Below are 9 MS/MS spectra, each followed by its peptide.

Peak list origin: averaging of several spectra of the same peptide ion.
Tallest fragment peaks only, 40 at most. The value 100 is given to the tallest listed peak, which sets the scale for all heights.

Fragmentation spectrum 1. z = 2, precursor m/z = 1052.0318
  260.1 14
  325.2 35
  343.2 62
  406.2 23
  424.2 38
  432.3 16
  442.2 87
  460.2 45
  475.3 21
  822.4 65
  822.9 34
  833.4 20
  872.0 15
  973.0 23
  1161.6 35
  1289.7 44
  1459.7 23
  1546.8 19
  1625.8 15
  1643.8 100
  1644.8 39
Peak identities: 475.3 (y5); 833.4 (y8 +TQE); 1161.6 (y11 +AEQ); 1289.7 (y13 +GA); 1459.7 (y15 +GL); 1546.8 (y16 +S); 1643.8 (y17 +P); 822.4 (y17^2+); 872.0 (y18^2+ +V); 973.0 (y20^2+ +TT); 260.1 (b3 +SAT); 460.2 (b5 +TV); 1625.8 (y17-H2O); 343.2 (b4-H2O); 442.2 (b5-H2O); 432.3 (a5); 1644.8 (y17 13C)
What it could be: {"SATTVPSGLGAAEQTQEGLTGK": 0.90}
Order taken from the database: S1-A2, G8-L9, G10-A11, A12-Q14, T15-E17, G18-K22

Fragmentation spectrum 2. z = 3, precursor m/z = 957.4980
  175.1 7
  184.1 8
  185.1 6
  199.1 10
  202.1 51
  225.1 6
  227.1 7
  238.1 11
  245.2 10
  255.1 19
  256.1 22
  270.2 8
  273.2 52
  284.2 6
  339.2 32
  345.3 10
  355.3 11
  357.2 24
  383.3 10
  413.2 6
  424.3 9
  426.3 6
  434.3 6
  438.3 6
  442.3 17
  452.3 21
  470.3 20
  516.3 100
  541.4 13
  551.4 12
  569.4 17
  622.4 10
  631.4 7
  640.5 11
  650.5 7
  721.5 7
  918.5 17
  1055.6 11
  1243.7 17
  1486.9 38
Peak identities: 175.1 (y1 +R); 345.3 (y3 +GL); 516.3 (y5 +GN); 631.4 (y6 +D); 918.5 (y9 +SIS); 1055.6 (y10 +H); 1486.9 (y14); 202.1 (b2 +NS); 273.2 (b3 +A); 721.5 (b15^2+); 270.2 (y2-H2O); 442.3 (y4-NH3); 184.1 (b2-H2O); 255.1 (b3-H2O); 256.1 (b3-NH3); 245.2 (a3); 622.4 (y12^2+ or y18-H2O^3+); 1243.7 (y12 or a13)
What it could be: {"NSAFPTGTIVVALLGWTSHSISDGNGLR": 0.90}
Order taken from the database: N1-S2, F4-L14, W16-S18, S20-S22, G24-N25, G26-L27

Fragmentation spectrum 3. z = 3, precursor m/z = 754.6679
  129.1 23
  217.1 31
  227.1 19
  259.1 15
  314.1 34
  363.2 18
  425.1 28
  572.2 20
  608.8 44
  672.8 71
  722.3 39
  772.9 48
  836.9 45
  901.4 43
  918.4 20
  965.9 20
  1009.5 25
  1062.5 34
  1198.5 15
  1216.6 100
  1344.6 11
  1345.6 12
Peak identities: 1062.5 (y10); 1216.6 (y12 +PG); 608.8 (y12^2+); 1344.6 (y13 +K); 672.8 (y13^2+); 722.3 (y14^2+ +V); 772.9 (y15^2+ +T); 836.9 (y16^2+ +Q); 1009.5 (y19^2+ +SEE); 918.4 (b8); 129.1 (y1-H2O); 1198.5 (y12-H2O); 227.1 (b2-H2O); 314.1 (b3-H2O); 217.1 (a2); 572.2 (b5-H2O or b10^2+)
What it could be: {"EDSEEQTVKPGPEEGTSEEGK": 0.99}
Order taken from the database: E1-D2, S3-E5, P10-G11, P12-K21

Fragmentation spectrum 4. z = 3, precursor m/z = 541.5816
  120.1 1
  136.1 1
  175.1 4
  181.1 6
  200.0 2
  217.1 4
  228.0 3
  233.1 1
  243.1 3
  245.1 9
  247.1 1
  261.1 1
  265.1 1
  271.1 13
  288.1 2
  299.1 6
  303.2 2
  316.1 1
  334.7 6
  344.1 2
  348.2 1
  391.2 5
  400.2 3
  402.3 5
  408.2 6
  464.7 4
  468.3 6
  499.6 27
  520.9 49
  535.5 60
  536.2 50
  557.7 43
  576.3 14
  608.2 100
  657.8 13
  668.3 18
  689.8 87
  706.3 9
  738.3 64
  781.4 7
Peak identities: 175.1 (y1 +R); 303.2 (y2 +Q); 402.3 (y3 +V); 668.3 (y5 +HE); 334.7 (y5^2+); 781.4 (y6 +I); 391.2 (y6^2+); 464.7 (y7^2+ +M(ox)); 557.7 (y9^2+ +DA); 608.2 (y10^2+ +T); 689.8 (y11^2+ +Y); 738.3 (y12^2+ +P); 245.1 (b2 +M(ox)P); 408.2 (b3 +Y); 217.1 (a2); 535.5 (parent-H2O^3+); 136.1 (immonium Y)
What it could be: {"M(ox)PYTDAM(ox)IHEVQR": 0.99}
Order taken from the database: D5-A6, H9-E10

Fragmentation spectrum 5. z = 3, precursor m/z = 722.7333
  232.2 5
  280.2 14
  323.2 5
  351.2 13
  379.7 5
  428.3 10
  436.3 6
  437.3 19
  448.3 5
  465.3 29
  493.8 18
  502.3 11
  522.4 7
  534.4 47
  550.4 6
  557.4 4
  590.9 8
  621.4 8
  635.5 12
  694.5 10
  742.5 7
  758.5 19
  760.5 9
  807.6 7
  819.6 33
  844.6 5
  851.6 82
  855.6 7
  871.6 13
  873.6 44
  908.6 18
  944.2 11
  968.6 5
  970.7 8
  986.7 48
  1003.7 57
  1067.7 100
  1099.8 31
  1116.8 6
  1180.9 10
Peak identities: 232.2 (y2 +GR); 621.4 (y5 +M(ox)LE); 758.5 (y6 +H); 379.7 (y6^2+); 871.6 (y7 +I); 436.3 (y7^2+); 970.7 (y8 +V); 1067.7 (y9 +P); 1180.9 (y10 +L); 590.9 (y10^2+); 851.6 (y15^2+); 908.6 (y16^2+ +N); 944.2 (y17^2+ +A); 280.2 (b3 +AAH); 351.2 (b4 +A); 465.3 (b5 +N); 760.5 (b8 +PPT); 873.6 (b9 +L); 986.7 (b10 +L); 493.8 (b10^2+); 1099.8 (b11 +L); 550.4 (b11^2+); 1003.7 (y18-H2O^2+); 448.3 (b5-NH3); 742.5 (b8-H2O); 855.6 (b9-H2O); 437.3 (a5 or b9^2+); 534.4 (y9^2+ or a6)
What it could be: {"AAHANPPTLLLPVIHM(ox)LEGR": 0.99}
Order taken from the database: A1-H3, P6-T8, M16-E18, G19-R20

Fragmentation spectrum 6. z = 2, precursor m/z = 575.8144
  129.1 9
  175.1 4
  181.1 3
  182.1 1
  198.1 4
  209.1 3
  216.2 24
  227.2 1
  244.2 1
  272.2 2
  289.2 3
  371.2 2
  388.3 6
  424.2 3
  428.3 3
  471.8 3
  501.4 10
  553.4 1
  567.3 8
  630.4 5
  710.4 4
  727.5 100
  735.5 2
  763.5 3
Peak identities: 175.1 (y1 +R); 289.2 (y2 +N); 388.3 (y3 +V); 501.4 (y4 +I); 630.4 (y5 +E); 727.5 (y6 +P); 428.3 (y7^2+ +K); 471.8 (y8^2+ +S); 209.1 (b2 +Q(pyro)P); 424.2 (b4 +SK); 763.5 (b7 +PEI); 272.2 (y2-NH3); 371.2 (y3-NH3); 710.4 (y6-NH3); 181.1 (a2); 735.5 (a7)
What it could be: {"Q(pyro)PSKPEIVNR": 0.99}
Order taken from the database: Q1-P2

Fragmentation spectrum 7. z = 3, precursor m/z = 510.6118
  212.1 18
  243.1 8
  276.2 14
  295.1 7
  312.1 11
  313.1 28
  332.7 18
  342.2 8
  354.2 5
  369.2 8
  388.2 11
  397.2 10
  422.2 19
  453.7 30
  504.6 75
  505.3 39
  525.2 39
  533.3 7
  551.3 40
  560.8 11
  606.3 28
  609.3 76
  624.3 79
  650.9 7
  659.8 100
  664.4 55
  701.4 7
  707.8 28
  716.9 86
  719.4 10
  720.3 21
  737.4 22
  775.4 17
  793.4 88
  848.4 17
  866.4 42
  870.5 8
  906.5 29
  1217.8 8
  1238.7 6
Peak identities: 422.2 (y3 +FKK); 551.3 (y4 +E); 276.2 (y4^2+); 664.4 (y5 +I); 332.7 (y5^2+); 793.4 (y6 +E); 397.2 (y6^2+); 906.5 (y7 +L); 453.7 (y7^2+); 560.8 (y9^2+ +DV); 1217.8 (y10 +P); 609.3 (y10^2+); 659.8 (y11^2+ +T); 716.9 (y12^2+ +N); 212.1 (b2 +PN); 313.1 (b3 +T); 525.2 (b5 +PD); 624.3 (b6 +V); 737.4 (b7 +L); 369.2 (b7^2+); 866.4 (b8 +E); 533.3 (y4-H2O); 775.4 (y6-H2O); 388.2 (y6-H2O^2+); 650.9 (y11-H2O^2+); 707.8 (y12-H2O^2+); 295.1 (b3-H2O); 606.3 (b6-H2O); 719.4 (b7-H2O); 720.3 (b7-NH3); 848.4 (b8-H2O); 1238.7 (b11-NH3); 504.6 (parent-H2O^3+)
What it could be: {"PNTPDVLEIEFKK": 0.99}
Order taken from the database: F11-K13

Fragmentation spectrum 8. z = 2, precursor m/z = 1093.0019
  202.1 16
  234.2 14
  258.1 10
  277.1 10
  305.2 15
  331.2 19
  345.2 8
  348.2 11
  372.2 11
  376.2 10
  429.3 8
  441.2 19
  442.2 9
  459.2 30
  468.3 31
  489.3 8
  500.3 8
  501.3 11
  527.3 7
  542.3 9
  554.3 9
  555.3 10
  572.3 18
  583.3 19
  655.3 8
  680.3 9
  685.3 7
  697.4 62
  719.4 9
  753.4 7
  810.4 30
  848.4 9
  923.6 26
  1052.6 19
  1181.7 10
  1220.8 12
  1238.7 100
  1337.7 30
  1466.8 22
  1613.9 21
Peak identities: 234.2 (y2 +SK); 305.2 (y3 +A); 468.3 (y4 +Y); 583.3 (y5 +D); 697.4 (y6 +N); 810.4 (y7 +I); 923.6 (y8 +L); 1052.6 (y9 +E); 1181.7 (y10 +E); 1238.7 (y11 +G); 1337.7 (y12 +V); 1466.8 (y13 +E); 1613.9 (y14 +M(ox)); 202.1 (b2 +NS); 331.2 (b3 +E); 459.2 (b4 +Q); 572.3 (b5 +I); 719.4 (b6 +M(ox)); 848.4 (b7 +E); 680.3 (y6-NH3); 441.2 (b4-H2O); 554.3 (b5-H2O); 555.3 (b5-NH3)
What it could be: {"NSEQIM(ox)EVGEELINDYASK": 0.99}
Order taken from the database: N1-S2, S18-K19

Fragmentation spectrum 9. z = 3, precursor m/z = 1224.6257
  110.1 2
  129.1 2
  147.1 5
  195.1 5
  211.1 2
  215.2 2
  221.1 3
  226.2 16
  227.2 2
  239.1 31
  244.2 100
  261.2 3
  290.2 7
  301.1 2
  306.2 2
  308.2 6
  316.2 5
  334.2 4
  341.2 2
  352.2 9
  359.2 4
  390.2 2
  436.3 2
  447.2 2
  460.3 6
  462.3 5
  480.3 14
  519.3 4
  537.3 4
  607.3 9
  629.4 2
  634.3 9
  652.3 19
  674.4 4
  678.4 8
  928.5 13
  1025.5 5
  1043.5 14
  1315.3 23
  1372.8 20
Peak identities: 147.1 (y1 +K); 244.2 (y2 +P); 359.2 (y3 +D); 460.3 (y4 +T); 607.3 (y5 +F); 678.4 (y6 +A); 1315.3 (y24^2+); 1372.8 (y25^2+ +D); 239.1 (b2 +HT); 352.2 (b3 +I); 480.3 (b4 +Q); 537.3 (b5 +G); 652.3 (b6 +D); 928.5 (b8 +YI); 1043.5 (b9 +D); 129.1 (y1-H2O); 226.2 (y2-H2O); 341.2 (y3-H2O); 221.1 (b2-H2O); 334.2 (b3-H2O); 462.3 (b4-H2O); 519.3 (b5-H2O); 634.3 (b6-H2O); 1025.5 (b9-H2O); 211.1 (a2)
What it could be: {"HTIQGDYIDTMEEIADLVGVRPNLLSLAFTDPK": 0.90}
Order taken from the database: H1-T2, Y7-I8, T10-L27

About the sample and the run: Organism of origin: Rattus norvegicus. Fragmentation mode: CID. Fragment masses are of low resolution, good to about 0.5 m/z.